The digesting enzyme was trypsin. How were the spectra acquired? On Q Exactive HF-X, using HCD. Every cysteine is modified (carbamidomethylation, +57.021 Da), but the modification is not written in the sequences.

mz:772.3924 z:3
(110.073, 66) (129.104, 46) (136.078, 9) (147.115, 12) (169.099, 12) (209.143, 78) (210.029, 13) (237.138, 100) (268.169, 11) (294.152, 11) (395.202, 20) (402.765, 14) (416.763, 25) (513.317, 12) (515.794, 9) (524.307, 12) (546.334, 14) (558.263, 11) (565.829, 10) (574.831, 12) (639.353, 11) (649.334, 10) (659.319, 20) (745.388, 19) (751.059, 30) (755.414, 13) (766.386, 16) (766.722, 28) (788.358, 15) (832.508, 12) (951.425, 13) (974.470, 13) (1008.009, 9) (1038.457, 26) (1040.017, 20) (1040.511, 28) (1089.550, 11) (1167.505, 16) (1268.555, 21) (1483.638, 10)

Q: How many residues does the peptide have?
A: Residues: 20.

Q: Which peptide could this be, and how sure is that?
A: HVTVKPAVSQTESYETYTM[Oxidation]K
Chance of being right: 99%

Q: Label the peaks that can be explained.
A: 237.138 = b2, 209.143 = a2, 110.073 = H immonium, 129.104 = y1-18, 751.059 = prec-64^3, 766.722 = prec-17^3, 1040.511 = y18^2 iso1, 1038.457 = y8, 416.763 = b8^2, 1268.555 = y10, 395.202 = y3, 659.319 = y5, 1040.017 = y18^2, 1167.505 = y9, 766.386 = prec-18^3, 788.358 = y6, 951.425 = y7, 169.099 = int. PA, 832.508 = b8, 147.115 = y1, 524.307 = b10^2, 574.831 = b11^2, 1089.550 = y19^2, 639.353 = b12^2, 294.152 = y2, 558.263 = y4, 268.169 = int. PAV, 1483.638 = y12, 565.829 = b11-18^2, 1008.009 = y18-64^2, 136.078 = Y immonium, 515.794 = b10-17^2

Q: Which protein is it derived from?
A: DUF1775 domain-containing protein (CNY62_04035, A0A1D2KDZ1, Brochothrix thermosphacta), residues 24 to 43 (not unique: other genes encoding it, 1).

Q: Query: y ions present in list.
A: y1, y2, y3, y4, y5, y6, y7, y8, y9, y10, y12, y18 and y19.